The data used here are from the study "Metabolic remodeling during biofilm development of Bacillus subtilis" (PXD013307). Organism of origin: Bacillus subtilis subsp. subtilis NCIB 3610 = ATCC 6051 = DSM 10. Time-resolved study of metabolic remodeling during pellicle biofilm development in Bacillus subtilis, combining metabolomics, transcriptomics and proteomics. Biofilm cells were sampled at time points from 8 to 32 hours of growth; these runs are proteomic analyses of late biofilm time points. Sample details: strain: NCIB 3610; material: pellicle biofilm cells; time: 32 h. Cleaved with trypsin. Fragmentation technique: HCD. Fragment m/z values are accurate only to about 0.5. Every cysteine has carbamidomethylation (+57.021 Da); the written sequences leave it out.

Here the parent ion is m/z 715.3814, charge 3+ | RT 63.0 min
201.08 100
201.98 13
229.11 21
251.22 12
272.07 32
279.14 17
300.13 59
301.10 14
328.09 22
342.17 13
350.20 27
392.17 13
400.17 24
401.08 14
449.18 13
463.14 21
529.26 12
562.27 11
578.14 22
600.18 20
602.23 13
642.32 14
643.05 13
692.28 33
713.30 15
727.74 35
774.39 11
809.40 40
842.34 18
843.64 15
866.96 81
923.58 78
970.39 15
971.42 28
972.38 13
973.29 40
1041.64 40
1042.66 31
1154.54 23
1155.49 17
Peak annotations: 201.08 (b2) | 272.07 (y2) | 300.13 (b3) | 400.17 (y3) | 529.26 (y4) | 578.14 (y15³⁺ or y10²⁺) | 600.18 (y5) | 642.32 (y11²⁺) | 692.28 (y12²⁺) | 713.30 (y6) | 727.74 (y13²⁺) | 809.40 (y14²⁺) | 842.34 (y7) | 970.39 (y8) | 1041.64 (y9) | 1042.66 (y9 13C) | 1154.54 (y10) | 1155.49 (y10 13C)
Proposed peptide: AEVLDYAVELAQELAEKPR
How sure: very strong
PTMs: none
Calculated monoisotopic mass: 2143.1161 Da
Precursor error: +2.9 ppm
Share of listed intensity explained: 52%
Bonds covered: 15 of 18
Source protein: Bacillaene synthase decarboxylase PksI (pksI, P40802)
Protein positions: 183-201
Residues the ladder does not order: A1-E2, L4-D5, P18-R19